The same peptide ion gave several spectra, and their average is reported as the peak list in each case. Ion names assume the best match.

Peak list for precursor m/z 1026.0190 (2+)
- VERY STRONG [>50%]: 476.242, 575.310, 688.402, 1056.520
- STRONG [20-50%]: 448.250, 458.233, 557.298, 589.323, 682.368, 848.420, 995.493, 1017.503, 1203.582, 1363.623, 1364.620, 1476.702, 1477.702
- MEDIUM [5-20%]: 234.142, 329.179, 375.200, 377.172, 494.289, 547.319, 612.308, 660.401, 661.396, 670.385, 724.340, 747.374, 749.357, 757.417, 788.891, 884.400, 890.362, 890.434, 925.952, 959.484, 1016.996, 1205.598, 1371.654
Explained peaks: {"234.142": "y2", "329.179": "b4", "375.200": "int(AGFV)", "377.172": "int(TAGF)", "448.250": "a5", "458.233": "b5-H2O", "476.242": "b5", "494.289": "y4", "547.319": "a6", "557.298": "b6-H2O", "575.310": "b6", "660.401": "a7", "661.396": "a7 13C", "670.385": "b7-H2O", "682.368": "y6", "688.402": "b7", "848.420": "b8", "890.434": "y15++", "925.952": "y16++", "959.484": "y8", "995.493": "b9", "1016.996": "prec-H2O++", "1017.503": "prec-NH3++", "1056.520": "y9", "1203.582": "y10", "1363.623": "y11", "1364.620": "y11 13C", "1476.702": "y12", "1477.702": "y12 13C"}
Proposed sequence: VTAGFVIC(cam)FPNYSTFLSK [confident, 99%]
Calculated monoisotopic mass: 2050.0234 Da
Matched intensity: 88%

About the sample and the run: The material is from Zea mays. For these spectra the fragmentation method was CID.